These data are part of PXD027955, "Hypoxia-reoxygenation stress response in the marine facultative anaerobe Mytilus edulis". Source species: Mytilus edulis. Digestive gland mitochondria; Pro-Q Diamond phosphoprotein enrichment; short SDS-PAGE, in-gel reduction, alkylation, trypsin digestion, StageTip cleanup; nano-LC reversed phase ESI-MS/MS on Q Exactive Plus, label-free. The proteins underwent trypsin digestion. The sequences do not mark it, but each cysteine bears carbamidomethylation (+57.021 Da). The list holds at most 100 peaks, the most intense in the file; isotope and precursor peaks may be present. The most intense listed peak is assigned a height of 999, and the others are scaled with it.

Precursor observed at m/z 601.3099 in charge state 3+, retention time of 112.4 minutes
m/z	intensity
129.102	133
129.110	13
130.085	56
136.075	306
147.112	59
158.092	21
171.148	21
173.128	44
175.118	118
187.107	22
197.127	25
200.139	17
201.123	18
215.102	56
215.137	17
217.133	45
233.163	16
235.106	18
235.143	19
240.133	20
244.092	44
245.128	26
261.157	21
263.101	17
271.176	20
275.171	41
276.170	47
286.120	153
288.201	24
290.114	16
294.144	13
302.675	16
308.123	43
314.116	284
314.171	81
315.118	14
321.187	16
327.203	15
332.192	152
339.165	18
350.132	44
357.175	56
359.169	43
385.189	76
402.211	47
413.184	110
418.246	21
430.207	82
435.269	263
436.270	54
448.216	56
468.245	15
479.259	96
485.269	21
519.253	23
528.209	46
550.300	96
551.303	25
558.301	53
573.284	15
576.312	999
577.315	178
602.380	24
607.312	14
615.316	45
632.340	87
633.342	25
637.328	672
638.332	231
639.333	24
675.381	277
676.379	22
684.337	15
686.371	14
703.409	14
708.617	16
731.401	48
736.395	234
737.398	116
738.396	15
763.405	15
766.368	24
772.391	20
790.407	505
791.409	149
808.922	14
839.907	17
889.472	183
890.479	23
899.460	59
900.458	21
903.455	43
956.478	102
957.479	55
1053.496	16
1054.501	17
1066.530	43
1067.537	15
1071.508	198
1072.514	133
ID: FKENLVN(deam)GYVSDFLR - confident
Calculated monoisotopic mass: 1800.9046 Da
Precursor error: +1.8 ppm
Explained intensity: 42%
Protein: Tetraspanin (MEDL_42970, A0A8S3T9A2)
Residues: 39-53
Order not fixed by the main ion series: F1-K2, E3-N4
Annotated peaks: 175.118 = y1, 288.201 = y2, 435.269 = y3, 550.300 = y4, 637.328 = y5, 736.395 = y6, 899.460 = y7, 956.478 = y8, 1071.508 = y9, 276.170 = b2, 519.253 = b4, 632.340 = b5, 731.401 = b6, 903.455 = b8, 1066.530 = b9, 158.092 = y1-NH3, 271.176 = y2-NH3, 418.246 = y3-NH3, 1053.496 = y9-H2O, 615.316 = b5-NH3, 703.409 = a6, 327.203 = int(NLV), 339.165 = int(ENL-H2O), 350.132 = int(SDF), 357.175 = int(ENL), 485.269 = int(KENL), 136.075 = imm. Y, 436.270 = y3 iso1, 551.303 = y4 iso1, 633.342 = b5 iso1, 638.332 = y5 iso1, 639.333 = y5 iso2, 737.398 = y6 iso1, 738.396 = y6 iso2, 900.458 = y7 iso1, 957.479 = y8 iso1, 1054.501 = y9-H2O iso1, 1067.537 = b9 iso1, 1072.514 = y9 iso1